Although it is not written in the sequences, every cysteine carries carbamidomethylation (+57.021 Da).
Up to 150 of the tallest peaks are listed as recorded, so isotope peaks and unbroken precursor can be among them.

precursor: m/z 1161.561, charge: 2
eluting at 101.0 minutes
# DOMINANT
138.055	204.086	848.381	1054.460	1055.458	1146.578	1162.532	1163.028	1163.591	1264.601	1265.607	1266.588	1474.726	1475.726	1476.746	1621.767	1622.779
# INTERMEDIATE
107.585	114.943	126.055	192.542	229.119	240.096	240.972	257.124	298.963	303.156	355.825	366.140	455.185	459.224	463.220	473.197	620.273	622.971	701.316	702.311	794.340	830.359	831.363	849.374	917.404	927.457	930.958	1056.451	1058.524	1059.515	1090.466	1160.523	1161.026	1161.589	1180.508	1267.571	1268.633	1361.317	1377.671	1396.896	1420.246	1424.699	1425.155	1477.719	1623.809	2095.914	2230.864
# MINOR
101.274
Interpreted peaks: y5 794.340, y7 1054.460, y9 1264.601, y10 1377.671, y11 1474.726, b2 229.119, b6 701.316, b7 848.381, b9 1058.524, b11 1268.633, y14-NH3++ 930.958, b7-H2O 830.359, internal-QQ 257.124, internal-SEQQ 473.197, b7-H2O iso1 831.363, y7 iso1 1055.458, y9 iso1 1265.607, y11 iso1 1475.726
Best hit: DLSEQQFPIPLPYCWLCR
Estimated confidence: 0.90
Modifications: only the fixed ones
Monoisotopic mass: 2321.0973 Da
Matched intensity: 51%
Species: Homo sapiens
Cleavage: one end was not made by the enzyme

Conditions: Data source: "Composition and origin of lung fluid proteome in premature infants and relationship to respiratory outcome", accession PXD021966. The specimen is from Homo sapiens. Conditions of this sample: material: tracheal aspirate; clinical group: intubated premature infant with lung injury. enzyme=trypsin. Setup: Q Exactive, HCD.